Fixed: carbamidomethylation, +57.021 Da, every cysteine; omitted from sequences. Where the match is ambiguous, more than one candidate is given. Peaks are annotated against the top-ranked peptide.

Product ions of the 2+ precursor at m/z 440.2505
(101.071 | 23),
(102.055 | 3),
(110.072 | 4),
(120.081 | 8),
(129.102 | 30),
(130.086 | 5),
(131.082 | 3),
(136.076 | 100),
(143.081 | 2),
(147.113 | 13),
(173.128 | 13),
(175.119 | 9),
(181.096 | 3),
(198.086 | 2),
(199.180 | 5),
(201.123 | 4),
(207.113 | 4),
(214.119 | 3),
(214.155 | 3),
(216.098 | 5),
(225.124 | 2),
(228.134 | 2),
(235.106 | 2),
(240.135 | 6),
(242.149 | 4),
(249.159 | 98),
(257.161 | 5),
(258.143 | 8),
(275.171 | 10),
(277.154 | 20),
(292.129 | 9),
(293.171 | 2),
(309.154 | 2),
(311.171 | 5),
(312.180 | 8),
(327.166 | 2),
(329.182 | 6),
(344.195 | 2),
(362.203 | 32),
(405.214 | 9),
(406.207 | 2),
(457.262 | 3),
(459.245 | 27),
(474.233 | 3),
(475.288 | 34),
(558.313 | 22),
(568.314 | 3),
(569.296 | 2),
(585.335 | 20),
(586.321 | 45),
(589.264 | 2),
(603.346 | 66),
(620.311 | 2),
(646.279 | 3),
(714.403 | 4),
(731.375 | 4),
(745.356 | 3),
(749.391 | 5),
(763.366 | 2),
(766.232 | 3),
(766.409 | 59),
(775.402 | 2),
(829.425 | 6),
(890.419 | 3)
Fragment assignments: 101.071 = Imm-Q, 129.102 = y1-18, 130.086 = y1-17, 136.076 = Imm-Y, 147.113 = y1, 173.128 = int(LS-28), 198.086 = int(SQ-18), 201.123 = int(LS), 214.155 = int(QL-28), 216.098 = int(SQ), 242.149 = int(QL), 249.159 = a2, 257.161 = y2-18, 258.143 = y2-17, 275.171 = y2, 277.154 = b2, 292.129 = int(YQ), 293.171 = y5-18(2+), 344.195 = y3-18, 362.203 = y3, 405.214 = b3, 475.288 = y4, 585.335 = y5-18, 586.321 = y5-17, 603.346 = y5, 766.409 = y6
Possible sequences:
1) LYQLSQK 0.99
PTMs: none
Formula: C40H66N10O12
Share of listed intensity explained: 78%
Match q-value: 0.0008
Another precursor seems to contribute: EKAYDGVVFHR, 3+, precursor 440.89. Ions: 175.119 = y1, 312.180 = y2, 329.182 = b3, 459.245 = y3, 558.313 = y4, 714.403 = y6, 763.366 = b7, 829.425 = y7

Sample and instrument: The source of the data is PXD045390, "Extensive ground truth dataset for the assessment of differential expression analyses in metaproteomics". Digestion protease: trypsin. Instrument: Orbitrap Exploris 480; fragmentation: HCD.